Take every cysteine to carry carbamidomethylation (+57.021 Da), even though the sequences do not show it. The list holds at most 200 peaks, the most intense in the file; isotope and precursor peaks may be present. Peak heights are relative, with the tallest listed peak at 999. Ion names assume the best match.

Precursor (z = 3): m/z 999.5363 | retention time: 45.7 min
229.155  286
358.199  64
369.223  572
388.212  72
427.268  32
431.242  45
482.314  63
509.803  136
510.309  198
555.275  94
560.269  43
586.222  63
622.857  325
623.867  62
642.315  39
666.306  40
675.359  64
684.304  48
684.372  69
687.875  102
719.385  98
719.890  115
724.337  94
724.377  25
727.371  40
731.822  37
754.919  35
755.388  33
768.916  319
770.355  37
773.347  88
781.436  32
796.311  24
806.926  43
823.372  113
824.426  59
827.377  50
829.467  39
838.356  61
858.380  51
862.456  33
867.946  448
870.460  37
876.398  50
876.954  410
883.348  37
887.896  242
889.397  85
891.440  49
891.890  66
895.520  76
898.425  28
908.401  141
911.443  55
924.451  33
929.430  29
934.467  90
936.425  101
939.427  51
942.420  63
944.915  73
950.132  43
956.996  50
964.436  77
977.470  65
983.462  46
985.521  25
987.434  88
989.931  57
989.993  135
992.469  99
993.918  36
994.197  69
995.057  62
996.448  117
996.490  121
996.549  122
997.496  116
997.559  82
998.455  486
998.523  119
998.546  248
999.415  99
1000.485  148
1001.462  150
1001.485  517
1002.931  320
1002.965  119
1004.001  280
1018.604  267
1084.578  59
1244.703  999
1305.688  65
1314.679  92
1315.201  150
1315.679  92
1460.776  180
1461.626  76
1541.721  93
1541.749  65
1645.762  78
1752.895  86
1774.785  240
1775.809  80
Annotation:
369.223: y3
482.314: y4
1018.604: y9
509.803: y9^2
1244.703: y11
622.857: y11^2
1460.776: y13
895.520: b8
719.385: b14^2
768.916: b15^2
1752.895: b17
876.954: b17^2
989.993: b19^2
1314.679: b25^2
806.926: y15-18^2
675.359: b13-17^2
867.946: b17-18^2
1305.688: b25-18^2
555.275: internal PELQS
719.890: b14^2 isotope
Best hit: IVSKPELQSPESAAVSEPEPPTQILPPR [probable]
Formula: C133H218N34O44 | Monoisotopic mass: 2995.5866 Da | Explained intensity: 37% | Backbone bonds with an ion: 7 of 27 | Neutral mass: 2995.587 Da | Peptide ends: one end was not made by the enzyme

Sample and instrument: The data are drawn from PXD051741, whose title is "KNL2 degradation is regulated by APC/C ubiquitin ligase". The biological material was derived from Arabidopsis thaliana. Recorded for this sample: extract: IgG bead affinity purification, in-gel tryptic digest. For digestion, trypsin was used. Acquisition instrument: maXis.